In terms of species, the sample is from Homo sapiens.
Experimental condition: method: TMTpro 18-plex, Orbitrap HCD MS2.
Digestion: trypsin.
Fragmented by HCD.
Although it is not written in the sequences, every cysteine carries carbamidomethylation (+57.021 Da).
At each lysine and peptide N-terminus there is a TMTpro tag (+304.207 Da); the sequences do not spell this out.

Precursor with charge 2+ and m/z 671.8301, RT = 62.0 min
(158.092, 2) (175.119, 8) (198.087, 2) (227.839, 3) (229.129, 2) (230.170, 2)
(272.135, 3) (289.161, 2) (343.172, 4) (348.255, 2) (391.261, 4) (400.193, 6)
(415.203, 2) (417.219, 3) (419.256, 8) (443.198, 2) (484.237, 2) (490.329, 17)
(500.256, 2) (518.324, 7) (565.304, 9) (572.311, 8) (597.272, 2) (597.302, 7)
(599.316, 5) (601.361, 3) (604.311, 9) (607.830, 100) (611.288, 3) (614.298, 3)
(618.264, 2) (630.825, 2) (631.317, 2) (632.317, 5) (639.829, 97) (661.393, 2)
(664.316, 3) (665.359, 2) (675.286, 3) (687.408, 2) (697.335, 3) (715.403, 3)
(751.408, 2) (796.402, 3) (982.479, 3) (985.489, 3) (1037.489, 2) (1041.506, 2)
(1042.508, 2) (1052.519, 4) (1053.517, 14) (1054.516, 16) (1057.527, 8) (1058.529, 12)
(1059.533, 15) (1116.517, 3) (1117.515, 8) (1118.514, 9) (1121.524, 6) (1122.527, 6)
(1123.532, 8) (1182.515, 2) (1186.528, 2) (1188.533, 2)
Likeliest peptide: NVM[+15.9949]NM[+15.9949]QNR - 0.99
Calculated monoisotopic mass: 1341.6454 Da
Cleavages seen: 6 of 7
Order taken from the database: N4-M5
Annotated peaks: 639.829 precursor-CH4SO^2; 490.329 a2; 419.256 b1; 175.119 y1; 518.324 b2; 400.193 y3-NH3; 391.261 a1; 272.135 y2-NH3; 715.403 b4-CH4SO; 601.361 b3-CH4SO; 417.219 y3; 614.298 y5-CH4SO; 665.359 b3; 158.092 y1-NH3; 289.161 y2; 500.256 y4-CH4SO